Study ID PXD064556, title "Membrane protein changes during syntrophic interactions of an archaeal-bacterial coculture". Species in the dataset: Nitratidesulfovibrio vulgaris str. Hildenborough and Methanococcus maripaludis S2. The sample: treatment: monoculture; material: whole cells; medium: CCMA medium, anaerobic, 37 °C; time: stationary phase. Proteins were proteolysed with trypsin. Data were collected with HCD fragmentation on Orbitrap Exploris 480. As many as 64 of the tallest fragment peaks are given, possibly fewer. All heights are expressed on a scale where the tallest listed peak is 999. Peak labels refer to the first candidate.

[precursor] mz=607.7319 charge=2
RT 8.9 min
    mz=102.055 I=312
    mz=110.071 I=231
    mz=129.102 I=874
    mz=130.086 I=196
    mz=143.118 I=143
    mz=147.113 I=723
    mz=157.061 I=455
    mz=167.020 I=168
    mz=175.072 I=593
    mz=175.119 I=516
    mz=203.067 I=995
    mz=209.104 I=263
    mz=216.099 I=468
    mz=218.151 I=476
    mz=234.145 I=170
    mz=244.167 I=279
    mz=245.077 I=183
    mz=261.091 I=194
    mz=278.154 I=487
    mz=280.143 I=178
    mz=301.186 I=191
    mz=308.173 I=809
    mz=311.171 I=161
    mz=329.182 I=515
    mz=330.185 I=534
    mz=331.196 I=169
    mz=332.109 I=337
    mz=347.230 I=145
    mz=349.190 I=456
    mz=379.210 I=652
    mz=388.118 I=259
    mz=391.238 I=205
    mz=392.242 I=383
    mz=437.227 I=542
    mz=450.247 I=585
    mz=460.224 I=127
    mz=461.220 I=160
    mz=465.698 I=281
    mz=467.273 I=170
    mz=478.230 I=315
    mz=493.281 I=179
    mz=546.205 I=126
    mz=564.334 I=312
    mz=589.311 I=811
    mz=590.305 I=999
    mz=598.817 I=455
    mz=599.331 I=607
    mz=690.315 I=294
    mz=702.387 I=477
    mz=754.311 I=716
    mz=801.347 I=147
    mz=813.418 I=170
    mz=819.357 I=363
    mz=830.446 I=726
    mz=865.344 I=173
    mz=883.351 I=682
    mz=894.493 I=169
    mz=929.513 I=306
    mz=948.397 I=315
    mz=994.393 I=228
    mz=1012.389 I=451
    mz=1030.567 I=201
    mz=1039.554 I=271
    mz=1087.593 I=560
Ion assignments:
| m/z | ion |
|---|---|
| 102.06 | immonium E |
| 129.10 | y1-18 |
| 130.09 | y1-17 |
| 147.11 | y1 |
| 175.07 | a2 |
| 203.07 | b2 |
| 218.15 | y2 |
| 332.11 | b3 |
| 349.19 | y3 |
| 460.22 | y4-18 |
| 478.23 | y4 |
| 690.32 | y6-64 |
| 754.31 | y6 |
| 819.36 | y7-64 |
| 865.34 | y7-18 |
| 883.35 | y7 |
| 948.40 | y8-64 |
| 994.39 | y8-18 |
| 1012.39 | y8 |
Match: SDEEM(+15.99)EEMAK, probability 99%
Mods: oxidation on M5 | Theoretical neutral mass: 1213.4479 Da | Precursor mass error: +1.1 ppm | Intensity explained: 35% | Backbone bonds with an ion: 7 of 9 | Species: Methanococcus maripaludis | Residues the ladder does not order: S1-D2, M5-E6
Likely co-fragmented peptide: KGTVQLTANQR, 2+, precursor 608.35. Ions: y1 175.12, y6 702.39, y7 830.45, y8 929.51, y9 1030.57